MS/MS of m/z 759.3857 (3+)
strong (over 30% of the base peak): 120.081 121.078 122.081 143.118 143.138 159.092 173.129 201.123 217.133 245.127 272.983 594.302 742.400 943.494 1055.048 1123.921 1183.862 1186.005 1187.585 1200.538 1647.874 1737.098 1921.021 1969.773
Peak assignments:
159.092 imm(W)
1187.585 y11
120.081 imm(F)
173.129 y3(2+)
217.133 int. PF-28
943.494 y9
201.123 b2
742.400 y7
594.302 y11(2+)
245.127 int. PF
Ranking:
- TVVADNWFGVPFNSPNDAVVK [fairly confident]
Calculated mass: 2275.1273 Da
Precursor mass error: +3.5 ppm
Bonds covered: 5 of 20
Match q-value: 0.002
Measured neutral mass: 2275.135 Da
Residues the ladder does not order: T1-V2, V3-V10, P11-F12, N13-S14, P15-A18, V19-K21

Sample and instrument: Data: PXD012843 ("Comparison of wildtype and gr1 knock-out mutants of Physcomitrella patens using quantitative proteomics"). This one is from Physcomitrium patens. The protease here was trypsin. Instrument: Q Exactive, HCD.